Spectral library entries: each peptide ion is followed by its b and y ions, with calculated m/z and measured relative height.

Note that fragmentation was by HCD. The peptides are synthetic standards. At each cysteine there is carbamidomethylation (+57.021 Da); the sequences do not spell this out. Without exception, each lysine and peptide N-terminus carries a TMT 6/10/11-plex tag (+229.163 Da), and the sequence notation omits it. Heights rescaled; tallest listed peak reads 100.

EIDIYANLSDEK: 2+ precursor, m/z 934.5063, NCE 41
359.213	48	b1
376.276	19	y1
472.297	12	b2
505.318	26	y2
587.324	100	b3
620.345	5	y3
700.408	20	b4
707.377	8	y4
820.461	4	y5
863.471	12	b5
934.504	11	y6
1005.541	4	y7
1048.551	5	b7
1168.605	2	y8
1281.689	1	y9

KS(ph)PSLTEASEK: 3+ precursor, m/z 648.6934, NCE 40
294.218	47	b1++
376.276	100	y1
377.717	41	b2++
505.318	30	y2
587.428	8	b1
592.350	83	y3
663.387	57	y4
792.430	32	y5
893.478	34	y6
1006.562	11	y7
1093.594	6	y8
1190.647	26	y9

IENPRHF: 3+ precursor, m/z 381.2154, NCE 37
166.086	36	y1
278.653	7	y4++
303.145	30	y2
343.254	91	b1
420.250	46	b5++
459.246	14	y3
472.297	100	b2
488.780	2	b6++
556.299	38	y4
586.340	61	b3
670.342	8	y5
683.393	6	b4
799.385	8	y6
839.494	5	b5

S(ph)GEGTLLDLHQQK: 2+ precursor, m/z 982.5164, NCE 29
376.276	59	y1
397.169	39	b1
504.334	42	y2
583.233	26	b3
632.393	63	y3
640.254	9	b4
769.452	47	y4
784.436	5	y12++
882.536	100	y5
967.470	14	b7
997.563	33	y6
1082.497	23	b8
1110.647	14	y7
1223.731	12	y8
1381.800	14	y10
1567.864	8	y12

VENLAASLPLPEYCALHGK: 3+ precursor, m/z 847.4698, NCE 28
285.682	22	y3++
329.239	4	b1
342.224	8	y4++
376.276	16	y1
433.297	43	y2
457.758	16	y6++
539.289	12	y7++
570.356	45	y3
572.324	6	b3
652.337	100	y9++
683.440	16	y4
685.408	12	b4
754.477	12	y5
756.445	10	b5
757.405	61	y11++
813.947	10	y12++
827.482	16	b6
914.514	41	b7
1027.599	49	b8
1054.556	18	b17++
1077.571	8	y7
1237.735	35	b10
1303.667	39	y9
1513.803	12	y11

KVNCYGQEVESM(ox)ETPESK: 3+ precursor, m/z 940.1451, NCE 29
294.218	1	b1++
345.205	11	y4++
376.276	13	y1
395.729	3	y5++
400.773	3	b3++
463.308	24	y2
480.789	7	b4++
562.320	5	b5++
587.428	8	b1
590.831	8	b6++
592.350	7	y3
654.860	18	b7++
686.497	3	b2
689.403	100	y4
719.382	50	b8++
768.916	25	b9++
790.451	22	y5
800.539	4	b3
833.437	21	b10++
876.953	9	b11++
919.493	59	y6
950.471	3	b12++
960.570	3	b4
1014.992	3	b13++
1065.516	3	b14++
1066.529	11	y7
1123.633	4	b5
1153.561	7	y8
1180.655	5	b6
1282.603	7	y9
1308.714	4	b7
1381.672	3	y10
1437.756	5	b8
1536.824	4	b9
1665.867	3	b10

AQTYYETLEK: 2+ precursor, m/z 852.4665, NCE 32
301.207	49	b1
376.276	100	y1
429.266	48	b2
505.318	36	y2
530.314	39	b3
618.402	23	y3
693.377	49	b4
719.450	39	y4
848.493	28	y5
856.440	31	b5
985.483	41	b6
1011.556	48	y6
1086.531	30	b7
1174.619	26	y7
1199.615	18	b8
1275.667	31	y8
1328.657	41	b9
1403.726	25	y9

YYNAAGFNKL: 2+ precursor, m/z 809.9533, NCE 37
393.234	100	b1
489.360	24	y2
556.297	44	b2
603.403	40	y3
670.340	56	b3
741.377	46	b4
744.406	22	b9++
750.471	18	y4
807.493	56	y5
812.414	41	b5
869.435	20	b6
878.530	40	y6
949.567	22	y7
1016.504	15	b7
1063.610	27	y8
1130.547	14	b8
1226.673	33	y9

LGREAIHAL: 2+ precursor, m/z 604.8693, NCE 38
132.102	2	y1
203.139	3	y2
340.198	22	y3
343.213	4	b4++
343.254	4	b1
378.732	11	b5++
400.276	1	b2
435.274	14	b6++
453.282	2	y4
503.803	100	b7++
524.319	1	y5
539.322	37	b8++
556.377	2	b3
653.362	1	y6
685.419	3	b4
756.457	7	b5
866.484	6	y8
869.541	18	b6
1006.600	3	b7

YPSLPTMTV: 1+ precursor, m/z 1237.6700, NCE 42
219.134	10	y2
350.174	2	y3
393.234	100	b1
490.286	18	b2
548.275	2	y5
577.318	38	b3
690.402	5	b4
888.503	1	b6

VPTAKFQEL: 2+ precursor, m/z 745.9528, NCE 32
329.239	100	b1
478.321	5	b5++
527.339	1	b3
551.855	5	b6++
581.837	12	y8++
598.376	2	b4
615.884	10	b7++
680.405	18	b8++
893.529	3	y5
964.567	3	y6
1065.614	2	y7
1162.667	68	y8

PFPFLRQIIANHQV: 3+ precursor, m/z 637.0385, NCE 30
246.145	15	y2
383.204	6	y3
474.291	4	b2
494.303	5	b6++
568.284	2	y5
614.874	6	b8++
671.416	12	b9++
706.934	18	b10++
718.413	3	b4
763.956	100	b11++
832.485	59	b12++
1526.905	3	b11

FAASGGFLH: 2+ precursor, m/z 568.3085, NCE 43
156.077	100	y1
269.161	4	y2
377.239	8	b1
448.276	12	b2
519.313	10	b3
606.345	8	b4
663.366	11	b5
720.388	37	b6
867.456	11	b7
980.540	2	b8